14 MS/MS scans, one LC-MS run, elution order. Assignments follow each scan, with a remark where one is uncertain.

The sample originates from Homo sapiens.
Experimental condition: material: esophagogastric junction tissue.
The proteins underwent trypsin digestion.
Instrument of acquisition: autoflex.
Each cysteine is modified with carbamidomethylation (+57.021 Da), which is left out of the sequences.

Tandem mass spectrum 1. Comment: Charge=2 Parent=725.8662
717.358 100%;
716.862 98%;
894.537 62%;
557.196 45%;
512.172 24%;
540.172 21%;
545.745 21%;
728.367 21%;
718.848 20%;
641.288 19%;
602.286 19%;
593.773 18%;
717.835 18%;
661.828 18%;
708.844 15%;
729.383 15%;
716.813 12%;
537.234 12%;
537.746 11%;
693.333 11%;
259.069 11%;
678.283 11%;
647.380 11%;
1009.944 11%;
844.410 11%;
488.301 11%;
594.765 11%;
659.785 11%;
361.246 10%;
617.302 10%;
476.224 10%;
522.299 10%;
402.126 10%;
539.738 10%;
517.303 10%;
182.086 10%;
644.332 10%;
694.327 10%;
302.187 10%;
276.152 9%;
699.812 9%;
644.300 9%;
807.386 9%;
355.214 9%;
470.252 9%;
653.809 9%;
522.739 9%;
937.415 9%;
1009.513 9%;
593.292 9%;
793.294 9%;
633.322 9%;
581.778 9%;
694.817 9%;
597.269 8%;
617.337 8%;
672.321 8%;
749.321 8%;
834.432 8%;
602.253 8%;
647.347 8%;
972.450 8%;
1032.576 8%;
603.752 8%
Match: QCMHPLSVHLTK [0.90]
Molecular formula: C62H103N19O17S2; Share of listed intensity explained: 47%; Organism: Homo sapiens; Precursor neutral mass: 1449.718 Da
Annotated peaks: y3 361.246 | y8 894.537 | y11++ 661.828 | b4 557.196 | b9++ 545.745 | b10++ 602.286 | b3-H2O 402.126 | b4-NH3 540.172 | b6-H2O 749.321 | b9-NH3++ 537.234 | b10-H2O++ 593.292 | b10-NH3++ 593.773 | b11-NH3++ 644.300 | prec-H2O++ 716.862 | prec-NH3++ 717.358 | internal-PLSVHL 647.380

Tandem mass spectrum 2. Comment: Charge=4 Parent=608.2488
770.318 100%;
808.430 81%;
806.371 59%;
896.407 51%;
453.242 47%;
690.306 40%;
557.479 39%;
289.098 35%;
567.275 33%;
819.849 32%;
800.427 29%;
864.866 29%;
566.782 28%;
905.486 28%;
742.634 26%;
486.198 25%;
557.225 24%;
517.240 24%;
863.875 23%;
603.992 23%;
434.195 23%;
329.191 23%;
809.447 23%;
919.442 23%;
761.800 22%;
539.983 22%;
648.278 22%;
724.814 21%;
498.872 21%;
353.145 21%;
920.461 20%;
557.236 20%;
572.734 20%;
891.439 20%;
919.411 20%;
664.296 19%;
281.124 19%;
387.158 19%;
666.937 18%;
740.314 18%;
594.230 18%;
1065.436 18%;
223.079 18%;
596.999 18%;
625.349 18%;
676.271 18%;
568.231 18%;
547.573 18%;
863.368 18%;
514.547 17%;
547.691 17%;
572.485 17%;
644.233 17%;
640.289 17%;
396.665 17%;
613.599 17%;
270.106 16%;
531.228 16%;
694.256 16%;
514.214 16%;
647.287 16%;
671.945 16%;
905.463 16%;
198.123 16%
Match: FGPDCQSVCSCVHGVCNHGPR [0.99]
Molecular formula: C97H148N34O32S4; Share of listed intensity explained: 33%; Organism: Homo sapiens; Precursor neutral mass: 2428.966 Da
Annotated peaks: y3 329.191 | y6 740.314 | y8 896.407 | y9++ 517.240 | y10++ 566.782 | y12++ 690.306 | y13++ 770.318 | y14++ 819.849 | y15++ 863.368 | y17+++ 671.945 | y19+++ 742.634 | y19++++ 557.225 | y13-NH3++ 761.800 | prec-NH3++++ 603.992 | internal-GPD 270.106 | y19++++ iso1 557.479 | y15++ iso1 863.875

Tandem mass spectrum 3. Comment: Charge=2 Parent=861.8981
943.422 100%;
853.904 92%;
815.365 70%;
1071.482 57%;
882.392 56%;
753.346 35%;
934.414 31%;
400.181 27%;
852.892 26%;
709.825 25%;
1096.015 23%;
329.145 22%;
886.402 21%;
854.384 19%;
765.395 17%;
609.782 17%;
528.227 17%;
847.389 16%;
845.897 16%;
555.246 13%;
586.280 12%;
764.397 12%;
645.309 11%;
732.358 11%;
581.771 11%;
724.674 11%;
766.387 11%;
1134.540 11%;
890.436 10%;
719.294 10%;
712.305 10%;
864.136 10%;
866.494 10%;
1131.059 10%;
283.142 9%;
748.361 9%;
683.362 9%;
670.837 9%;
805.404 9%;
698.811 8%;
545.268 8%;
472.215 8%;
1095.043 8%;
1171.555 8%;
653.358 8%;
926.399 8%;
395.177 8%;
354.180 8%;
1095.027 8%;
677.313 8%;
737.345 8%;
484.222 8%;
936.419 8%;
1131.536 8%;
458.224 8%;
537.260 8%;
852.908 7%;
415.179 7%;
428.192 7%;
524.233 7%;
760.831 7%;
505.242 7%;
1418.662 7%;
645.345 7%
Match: AKEEMSLSDLNSQDR [0.90]
Molecular formula: C68H115N21O29S; Share of listed intensity explained: 12%; Organism: Homo sapiens; Precursor neutral mass: 1721.782 Da
Annotated peaks: y4 505.242 | y6 732.358 | y7 847.389 | y8 934.414 | y10 1134.540 | b4 458.224 | b11++ 609.782 | prec-H2O++ 852.892

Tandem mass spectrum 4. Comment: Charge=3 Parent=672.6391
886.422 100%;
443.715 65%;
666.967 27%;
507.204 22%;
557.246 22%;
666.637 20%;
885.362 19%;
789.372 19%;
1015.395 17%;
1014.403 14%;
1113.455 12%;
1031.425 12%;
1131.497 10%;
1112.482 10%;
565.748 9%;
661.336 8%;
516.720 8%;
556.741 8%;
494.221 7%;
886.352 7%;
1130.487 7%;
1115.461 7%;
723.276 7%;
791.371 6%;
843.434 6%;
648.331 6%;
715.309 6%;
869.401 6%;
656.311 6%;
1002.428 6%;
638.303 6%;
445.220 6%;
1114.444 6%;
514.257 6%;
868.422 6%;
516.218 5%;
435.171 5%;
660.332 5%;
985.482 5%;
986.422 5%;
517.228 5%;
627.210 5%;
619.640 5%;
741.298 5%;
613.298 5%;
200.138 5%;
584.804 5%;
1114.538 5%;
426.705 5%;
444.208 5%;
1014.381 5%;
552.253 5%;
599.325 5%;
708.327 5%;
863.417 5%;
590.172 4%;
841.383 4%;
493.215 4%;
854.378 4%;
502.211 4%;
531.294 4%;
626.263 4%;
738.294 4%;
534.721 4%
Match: QYLNHMDEVPEENLER [0.90]
Molecular formula: C85H130N24O31S; Share of listed intensity explained: 66%; Organism: Homo sapiens; Precursor neutral mass: 2014.895 Da
Annotated peaks: y4 531.294 | y5 660.332 | y6 789.372 | y7 886.422 | y7++ 443.715 | y8 985.482 | y9 1114.538 | b5 656.311 | b8 1031.425 | b8++ 516.218 | b9 1130.487 | b9++ 565.748 | y4-NH3 514.257 | y7-H2O 868.422 | y7-NH3 869.401 | y14-NH3++ 854.378 | b5-H2O 638.303 | b7-NH3 885.362 | b8-NH3 1014.403 | b8-H2O++ 507.204 | b9-H2O 1112.482 | b9-NH3 1113.455 | b9-H2O++ 556.741 | b9-NH3++ 557.246 | prec-H2O+++ 666.637 | prec-NH3+++ 666.967

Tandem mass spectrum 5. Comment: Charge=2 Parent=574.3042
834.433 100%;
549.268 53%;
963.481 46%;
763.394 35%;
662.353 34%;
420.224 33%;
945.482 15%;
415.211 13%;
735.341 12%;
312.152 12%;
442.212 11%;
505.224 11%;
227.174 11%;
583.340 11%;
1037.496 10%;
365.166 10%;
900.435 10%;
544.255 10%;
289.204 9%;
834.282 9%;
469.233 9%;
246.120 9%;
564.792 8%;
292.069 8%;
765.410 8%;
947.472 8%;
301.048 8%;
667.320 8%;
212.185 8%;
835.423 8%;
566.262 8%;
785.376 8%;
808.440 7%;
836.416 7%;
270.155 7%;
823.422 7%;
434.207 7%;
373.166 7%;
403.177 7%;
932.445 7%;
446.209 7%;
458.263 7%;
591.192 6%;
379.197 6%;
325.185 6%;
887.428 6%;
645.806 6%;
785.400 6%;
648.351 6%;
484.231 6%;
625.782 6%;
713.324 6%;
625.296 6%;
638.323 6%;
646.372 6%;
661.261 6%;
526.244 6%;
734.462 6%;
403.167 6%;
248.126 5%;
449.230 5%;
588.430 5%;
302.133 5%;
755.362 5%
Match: ALEATIECIK [0.99]
Molecular formula: C49H86N12O17S; Share of listed intensity explained: 43%; Organism: Homo sapiens; Precursor neutral mass: 1146.594 Da
Annotated peaks: y3 420.224 | y4 549.268 | y5 662.353 | y6 763.394 | y7 834.433 | y8 963.481 | y8-H2O 945.482 | internal-EAT 302.133

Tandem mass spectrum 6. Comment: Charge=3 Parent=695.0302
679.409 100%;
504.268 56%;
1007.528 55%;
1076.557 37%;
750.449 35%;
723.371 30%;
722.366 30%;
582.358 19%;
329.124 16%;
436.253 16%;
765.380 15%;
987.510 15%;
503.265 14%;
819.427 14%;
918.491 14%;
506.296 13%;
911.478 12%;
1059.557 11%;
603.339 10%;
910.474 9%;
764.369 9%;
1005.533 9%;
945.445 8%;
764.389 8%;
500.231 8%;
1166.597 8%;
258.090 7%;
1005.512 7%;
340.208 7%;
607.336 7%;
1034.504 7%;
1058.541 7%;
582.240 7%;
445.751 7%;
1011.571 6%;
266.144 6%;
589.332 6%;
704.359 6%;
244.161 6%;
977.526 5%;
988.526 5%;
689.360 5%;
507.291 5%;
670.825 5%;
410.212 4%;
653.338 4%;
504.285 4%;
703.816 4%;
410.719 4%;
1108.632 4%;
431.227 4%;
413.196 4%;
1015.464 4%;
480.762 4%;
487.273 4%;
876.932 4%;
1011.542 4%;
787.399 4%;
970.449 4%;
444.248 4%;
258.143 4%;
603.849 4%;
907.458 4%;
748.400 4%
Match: KTYITDPVSAPCAPPLQPK [0.99]
Molecular formula: C94H151N23O28S; Share of listed intensity explained: 68%; Organism: Homo sapiens; Precursor neutral mass: 2082.069 Da
Annotated peaks: y2 244.161 | y5 582.358 | y6 679.409 | y6++ 340.208 | y7 750.449 | y8 910.474 | y9 1007.528 | y9++ 504.268 | b4 506.296 | b5 607.336 | b6 722.366 | b7 819.427 | b7++ 410.212 | b8 918.491 | b9 1005.533 | b9++ 503.265 | b10 1076.557 | b5-H2O 589.332 | b6-H2O 704.359 | b9-H2O 987.510 | b10-H2O 1058.541 | a9 977.526 | prec-NH3+++ 689.360 | internal-PC 258.090 | internal-VSA 258.143 | internal-APC 329.124 | internal-PPLQ 436.253

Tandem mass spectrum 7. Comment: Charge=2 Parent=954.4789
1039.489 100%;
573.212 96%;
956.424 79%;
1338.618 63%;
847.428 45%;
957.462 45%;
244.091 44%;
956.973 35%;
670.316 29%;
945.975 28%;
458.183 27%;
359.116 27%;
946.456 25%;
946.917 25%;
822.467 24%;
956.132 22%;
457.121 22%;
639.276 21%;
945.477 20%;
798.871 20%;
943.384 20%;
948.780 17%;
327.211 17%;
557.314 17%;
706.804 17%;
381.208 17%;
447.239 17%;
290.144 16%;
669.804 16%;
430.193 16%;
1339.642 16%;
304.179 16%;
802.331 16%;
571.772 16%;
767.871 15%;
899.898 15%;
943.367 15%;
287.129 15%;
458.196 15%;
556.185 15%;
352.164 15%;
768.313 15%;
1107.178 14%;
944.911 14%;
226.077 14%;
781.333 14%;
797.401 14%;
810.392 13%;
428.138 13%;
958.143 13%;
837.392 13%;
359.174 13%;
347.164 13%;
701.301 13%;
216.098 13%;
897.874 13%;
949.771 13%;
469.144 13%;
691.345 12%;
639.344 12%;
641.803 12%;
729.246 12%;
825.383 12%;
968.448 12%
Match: VDHTGEYGNLVTIQSFK [0.90]
Molecular formula: C85H130N22O28; Share of listed intensity explained: 15%; Organism: Homo sapiens; Precursor neutral mass: 1906.943 Da
Annotated peaks: y3 381.208 | y7 822.467 | y15++ 847.428 | b3 352.164 | b6 639.276 | b7 802.331 | b13-H2O++ 691.345 | b15-H2O++ 798.871 | prec-H2O++ 945.477 | prec-NH3++ 945.975

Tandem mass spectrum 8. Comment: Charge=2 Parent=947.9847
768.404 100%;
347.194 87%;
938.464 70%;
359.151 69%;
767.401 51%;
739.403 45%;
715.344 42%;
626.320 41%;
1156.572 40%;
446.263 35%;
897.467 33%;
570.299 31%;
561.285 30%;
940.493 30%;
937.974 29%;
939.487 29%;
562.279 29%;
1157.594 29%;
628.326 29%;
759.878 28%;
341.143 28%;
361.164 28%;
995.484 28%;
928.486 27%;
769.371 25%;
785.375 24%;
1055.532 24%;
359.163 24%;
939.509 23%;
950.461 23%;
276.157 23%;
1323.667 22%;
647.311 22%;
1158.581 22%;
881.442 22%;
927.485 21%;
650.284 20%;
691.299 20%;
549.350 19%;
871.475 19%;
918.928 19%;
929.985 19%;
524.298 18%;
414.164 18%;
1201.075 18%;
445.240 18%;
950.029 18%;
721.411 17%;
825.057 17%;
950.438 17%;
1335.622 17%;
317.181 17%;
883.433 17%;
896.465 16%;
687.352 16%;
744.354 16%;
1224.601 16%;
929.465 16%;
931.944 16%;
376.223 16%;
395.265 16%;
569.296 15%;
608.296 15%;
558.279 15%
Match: VLLSYYTQYSQTISTK [0.90]
Molecular formula: C87H135N19O28; Share of listed intensity explained: 12%; Organism: Homo sapiens; Precursor neutral mass: 1893.955 Da
Annotated peaks: y8 927.485 | y9 1055.532 | y10 1156.572 | y13++ 785.375 | b6 739.403 | y3-H2O 317.181 | b4-H2O 395.265 | prec-NH3++ 939.487

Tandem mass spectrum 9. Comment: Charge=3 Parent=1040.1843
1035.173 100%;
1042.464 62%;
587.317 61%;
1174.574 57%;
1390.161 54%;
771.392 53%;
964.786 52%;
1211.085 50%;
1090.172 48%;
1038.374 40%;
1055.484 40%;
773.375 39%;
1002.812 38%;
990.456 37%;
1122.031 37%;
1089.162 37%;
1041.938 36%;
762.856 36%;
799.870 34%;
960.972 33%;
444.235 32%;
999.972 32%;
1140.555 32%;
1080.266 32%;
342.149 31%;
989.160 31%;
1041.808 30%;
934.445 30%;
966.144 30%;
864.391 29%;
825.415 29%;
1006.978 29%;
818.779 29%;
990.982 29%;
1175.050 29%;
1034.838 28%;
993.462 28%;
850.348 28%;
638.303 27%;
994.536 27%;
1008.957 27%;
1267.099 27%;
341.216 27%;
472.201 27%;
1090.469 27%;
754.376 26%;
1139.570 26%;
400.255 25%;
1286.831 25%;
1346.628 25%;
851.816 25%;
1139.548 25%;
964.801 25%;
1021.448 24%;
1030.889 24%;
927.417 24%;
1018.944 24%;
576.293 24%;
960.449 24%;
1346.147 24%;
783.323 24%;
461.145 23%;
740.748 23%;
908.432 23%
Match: LNLSASNAAVAELKPDCCIDDVIHHEVK [0.60]
Precursor neutral mass: 3117.531 Da
Annotated peaks: y12++ 762.856 | y20++ 1174.574 | y22++ 1267.099 | y24++ 1346.147 | b3 341.216 | b8 771.392 | y11-H2O 1346.628 | b8-NH3 754.376 | b9-NH3 825.415 | b11-H2O 994.536

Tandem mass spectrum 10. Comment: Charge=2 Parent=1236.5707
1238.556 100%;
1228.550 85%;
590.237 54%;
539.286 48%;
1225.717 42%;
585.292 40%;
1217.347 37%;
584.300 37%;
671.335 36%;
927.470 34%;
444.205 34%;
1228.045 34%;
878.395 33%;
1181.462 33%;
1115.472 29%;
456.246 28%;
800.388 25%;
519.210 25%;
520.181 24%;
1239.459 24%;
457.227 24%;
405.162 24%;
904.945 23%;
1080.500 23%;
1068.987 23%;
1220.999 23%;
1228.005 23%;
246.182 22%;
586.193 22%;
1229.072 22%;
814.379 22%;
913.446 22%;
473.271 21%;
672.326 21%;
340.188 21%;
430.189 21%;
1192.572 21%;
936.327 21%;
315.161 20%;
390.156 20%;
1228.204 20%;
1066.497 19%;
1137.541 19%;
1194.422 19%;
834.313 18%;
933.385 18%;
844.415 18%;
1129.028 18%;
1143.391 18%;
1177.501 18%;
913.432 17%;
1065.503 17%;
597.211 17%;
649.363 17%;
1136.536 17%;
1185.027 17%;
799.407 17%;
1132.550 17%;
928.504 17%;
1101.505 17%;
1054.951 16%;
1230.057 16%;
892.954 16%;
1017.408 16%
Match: AEAALQSQNFNSFSVDDECLVK [0.90]
Molecular formula: C105H162N28O39S; Share of listed intensity explained: 21%; Organism: Homo sapiens; Precursor neutral mass: 2471.127 Da
Annotated peaks: y2 246.182 | y7 878.395 | y18++ 1065.503 | y20++ 1136.536 | b5 456.246 | b6 584.300 | b7 671.335 | b8 799.407 | b9 913.432 | prec-NH3++ 1228.045 | prec-NH3++ iso1 1228.550

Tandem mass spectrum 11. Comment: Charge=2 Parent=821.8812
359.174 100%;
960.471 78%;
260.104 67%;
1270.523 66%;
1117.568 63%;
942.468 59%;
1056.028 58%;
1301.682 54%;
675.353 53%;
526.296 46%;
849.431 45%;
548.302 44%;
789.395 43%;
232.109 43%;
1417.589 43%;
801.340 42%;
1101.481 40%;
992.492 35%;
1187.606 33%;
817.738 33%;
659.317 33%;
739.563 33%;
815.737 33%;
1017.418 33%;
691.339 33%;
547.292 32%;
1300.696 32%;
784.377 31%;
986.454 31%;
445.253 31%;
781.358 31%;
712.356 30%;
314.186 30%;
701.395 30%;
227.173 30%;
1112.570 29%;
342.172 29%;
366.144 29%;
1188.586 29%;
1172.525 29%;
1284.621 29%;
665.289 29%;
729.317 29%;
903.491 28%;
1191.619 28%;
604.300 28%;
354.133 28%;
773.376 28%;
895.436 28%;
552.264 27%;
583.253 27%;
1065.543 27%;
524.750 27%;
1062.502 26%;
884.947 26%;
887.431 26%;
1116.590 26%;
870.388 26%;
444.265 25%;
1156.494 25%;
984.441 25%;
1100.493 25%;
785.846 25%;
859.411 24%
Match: CVVLADGFYEWQR [0.90]
Molecular formula: C75H107N19O21S; Share of listed intensity explained: 13%; Organism: Homo sapiens; Precursor neutral mass: 1641.748 Da
Annotated peaks: y5 781.358 | y8 1100.493 | y10 1284.621 | b2 260.104 | b3 359.174 | a2 232.109
Probable second peptide in the scan: LLFDDGYECDVLGK (2+, m/z 822.38): b2 227.173 | b5 604.300 | y6 691.339 | y11 1270.523 | y12 1417.589

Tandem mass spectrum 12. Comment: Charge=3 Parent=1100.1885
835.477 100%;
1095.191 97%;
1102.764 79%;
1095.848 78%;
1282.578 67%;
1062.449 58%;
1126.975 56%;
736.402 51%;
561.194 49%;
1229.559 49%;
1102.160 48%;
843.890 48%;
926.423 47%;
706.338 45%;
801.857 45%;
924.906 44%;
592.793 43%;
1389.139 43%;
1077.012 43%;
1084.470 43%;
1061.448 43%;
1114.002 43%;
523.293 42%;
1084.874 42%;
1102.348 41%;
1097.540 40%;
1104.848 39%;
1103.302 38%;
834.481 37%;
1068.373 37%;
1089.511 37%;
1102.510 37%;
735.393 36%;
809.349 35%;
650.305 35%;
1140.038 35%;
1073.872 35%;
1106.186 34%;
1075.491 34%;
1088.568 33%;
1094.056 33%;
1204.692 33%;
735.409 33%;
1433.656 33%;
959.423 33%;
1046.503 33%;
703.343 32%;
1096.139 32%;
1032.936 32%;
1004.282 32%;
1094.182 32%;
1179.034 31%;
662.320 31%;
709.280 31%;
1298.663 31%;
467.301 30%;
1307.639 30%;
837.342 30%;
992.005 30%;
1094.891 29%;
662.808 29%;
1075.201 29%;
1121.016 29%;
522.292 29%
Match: LAMLSHCQALSQACNYSEGETIVNVLDFK [0.90]
Molecular formula: C141H224N38O47S3; Share of listed intensity explained: 18%; Organism: Homo sapiens; Precursor neutral mass: 3297.544 Da
Annotated peaks: y4 522.292 | y6 735.409 | y7 834.481 | b13++ 706.338 | b16++ 924.906 | b18++ 1032.936 | b19++ 1061.448 | b23++ 1282.578 | b25++ 1389.139 | b12-NH3++ 662.320 | b17-H2O++ 959.423 | prec-H2O+++ 1094.182

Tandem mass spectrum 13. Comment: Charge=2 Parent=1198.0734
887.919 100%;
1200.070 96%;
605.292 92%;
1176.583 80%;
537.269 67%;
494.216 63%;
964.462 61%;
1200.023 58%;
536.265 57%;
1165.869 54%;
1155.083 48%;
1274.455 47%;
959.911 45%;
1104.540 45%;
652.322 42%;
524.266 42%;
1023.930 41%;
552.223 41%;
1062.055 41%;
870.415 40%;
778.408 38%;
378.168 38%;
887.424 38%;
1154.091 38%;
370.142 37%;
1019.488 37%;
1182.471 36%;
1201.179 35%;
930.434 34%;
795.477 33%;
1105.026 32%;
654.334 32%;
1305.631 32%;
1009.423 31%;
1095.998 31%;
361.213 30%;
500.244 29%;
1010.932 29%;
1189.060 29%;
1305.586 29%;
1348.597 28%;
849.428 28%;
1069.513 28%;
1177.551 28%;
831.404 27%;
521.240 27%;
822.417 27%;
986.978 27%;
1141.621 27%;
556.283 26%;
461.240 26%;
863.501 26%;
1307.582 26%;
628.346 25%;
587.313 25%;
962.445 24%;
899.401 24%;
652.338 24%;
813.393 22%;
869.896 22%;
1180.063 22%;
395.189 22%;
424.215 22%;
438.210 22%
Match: STAYLSPQELEDVFYQYDVK [0.90]
Molecular formula: C110H159N23O37; Share of listed intensity explained: 17%; Organism: Homo sapiens; Precursor neutral mass: 2394.132 Da
Annotated peaks: y3 361.213 | y4 524.266 | y5 652.338 | y7 962.445 | y10 1305.586 | y15++ 930.434 | y16++ 986.978 | b5 536.265 | b6-H2O 605.292 | b8-NH3 831.404 | prec-H2O++ 1189.060

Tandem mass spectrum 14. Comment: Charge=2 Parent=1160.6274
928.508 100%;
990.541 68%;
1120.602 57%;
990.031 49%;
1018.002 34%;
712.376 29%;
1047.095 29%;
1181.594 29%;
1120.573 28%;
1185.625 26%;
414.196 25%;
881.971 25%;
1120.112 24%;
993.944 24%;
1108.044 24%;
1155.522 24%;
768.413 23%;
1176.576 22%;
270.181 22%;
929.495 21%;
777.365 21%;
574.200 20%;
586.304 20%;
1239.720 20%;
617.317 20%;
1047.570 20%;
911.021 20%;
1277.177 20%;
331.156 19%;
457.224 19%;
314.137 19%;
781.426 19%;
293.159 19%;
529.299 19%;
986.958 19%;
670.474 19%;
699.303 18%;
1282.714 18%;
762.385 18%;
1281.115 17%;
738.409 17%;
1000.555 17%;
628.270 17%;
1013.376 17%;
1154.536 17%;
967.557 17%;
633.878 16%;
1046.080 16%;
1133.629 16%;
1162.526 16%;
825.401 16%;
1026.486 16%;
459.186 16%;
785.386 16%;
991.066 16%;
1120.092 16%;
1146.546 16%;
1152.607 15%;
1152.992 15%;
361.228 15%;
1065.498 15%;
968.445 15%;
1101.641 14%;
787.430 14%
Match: NLNPVWDEIVVLPIQSLDQK [0.60]
Precursor neutral mass: 2319.240 Da
Annotated peaks: y8 928.508 | y11 1239.720 | y17++ 990.031 | b8 968.445 | y17++ iso1 990.541